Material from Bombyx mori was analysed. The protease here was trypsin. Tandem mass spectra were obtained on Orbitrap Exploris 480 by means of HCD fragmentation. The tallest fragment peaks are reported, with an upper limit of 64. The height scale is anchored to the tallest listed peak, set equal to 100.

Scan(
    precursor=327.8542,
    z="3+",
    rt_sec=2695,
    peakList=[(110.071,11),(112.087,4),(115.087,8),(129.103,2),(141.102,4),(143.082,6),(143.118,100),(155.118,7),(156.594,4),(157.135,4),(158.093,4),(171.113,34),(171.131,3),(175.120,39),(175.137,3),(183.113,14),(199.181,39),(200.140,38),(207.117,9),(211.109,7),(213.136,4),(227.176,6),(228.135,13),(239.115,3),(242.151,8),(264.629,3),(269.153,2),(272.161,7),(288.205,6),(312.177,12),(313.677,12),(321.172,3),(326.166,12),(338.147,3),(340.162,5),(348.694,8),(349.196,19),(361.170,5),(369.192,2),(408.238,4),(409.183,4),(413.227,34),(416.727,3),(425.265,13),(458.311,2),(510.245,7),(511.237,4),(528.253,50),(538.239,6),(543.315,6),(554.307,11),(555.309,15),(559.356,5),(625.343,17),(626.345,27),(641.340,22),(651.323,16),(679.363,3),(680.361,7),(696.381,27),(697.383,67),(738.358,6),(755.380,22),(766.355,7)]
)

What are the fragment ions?
110.07 H immonium | 112.09 R-NH3 immonium | 156.59 y(2)++ | 158.09 y(1)-NH3 | 175.12 y(1) | 199.18 a(2) | 207.12 y(3)++ | 227.18 b(2) | 264.63 y(4)++ | 312.18 y(2) | 321.17 y(5)++ | 369.19 y(6)-H2O++ | 413.23 y(3) | 510.25 y(4)-H2O | 528.25 y(4) | 641.34 y(5) | 738.36 y(6)-NH3 | 755.38 y(6)

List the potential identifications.
LINLDTHR (confidence 99%)
Another precursor seems to contribute: IGIAAEHIR, 3+, precursor 327.20. Ions: 171.11 b(2) | 288.21 y(2) | 425.27 y(3) | 554.31 y(4) | 625.34 y(5) | 696.38 y(6)